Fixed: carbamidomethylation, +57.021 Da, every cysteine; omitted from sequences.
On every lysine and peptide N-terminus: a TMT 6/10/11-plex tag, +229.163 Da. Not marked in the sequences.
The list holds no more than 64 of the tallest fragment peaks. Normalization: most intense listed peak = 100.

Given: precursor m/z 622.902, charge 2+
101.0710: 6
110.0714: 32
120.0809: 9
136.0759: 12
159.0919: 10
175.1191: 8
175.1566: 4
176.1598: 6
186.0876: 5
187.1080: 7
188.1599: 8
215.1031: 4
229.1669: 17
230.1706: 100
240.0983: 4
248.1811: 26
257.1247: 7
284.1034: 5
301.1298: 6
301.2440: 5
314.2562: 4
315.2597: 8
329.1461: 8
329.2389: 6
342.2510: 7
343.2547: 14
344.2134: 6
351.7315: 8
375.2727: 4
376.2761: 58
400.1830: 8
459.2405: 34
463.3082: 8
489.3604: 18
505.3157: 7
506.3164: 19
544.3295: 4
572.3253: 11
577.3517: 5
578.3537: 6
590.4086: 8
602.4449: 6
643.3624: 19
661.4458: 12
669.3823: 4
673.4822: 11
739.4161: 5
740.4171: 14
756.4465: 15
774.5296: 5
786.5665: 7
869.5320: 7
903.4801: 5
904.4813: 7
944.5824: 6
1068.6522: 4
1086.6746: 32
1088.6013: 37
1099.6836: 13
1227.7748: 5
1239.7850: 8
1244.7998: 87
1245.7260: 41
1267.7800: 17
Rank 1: NDIALIK 0.50; alternatively NDIALLK 0.50
The sequence fits with Ile and with Leu.
Precursor neutral mass: 1243.789 Da
Marked peaks under the best match: 376.2761 -> y1; 489.3604 -> y2; 602.4449 -> y3; 673.4822 -> y4; 786.5665 -> y5; 344.2134 -> b1; 459.2405 -> b2; 572.3253 -> b3; 643.3624 -> b4; 756.4465 -> b5; 869.5320 -> b6; 739.4161 -> b5-NH3; 544.3295 -> a3; 1244.7998 -> prec; 230.1706 -> intact tag

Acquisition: Sample from Homo sapiens. Conditions of this sample: material: esophageal biopsy; multiplexed: Barrett's esophagus, paired adjacent normal and non-Barrett's control biopsies. The peptides come from proteins digested with trypsin. Run on Q Exactive HF-X. These are deconvoluted peaks, so an ion of higher charge, the precursor included, can appear at its 1+ m/z.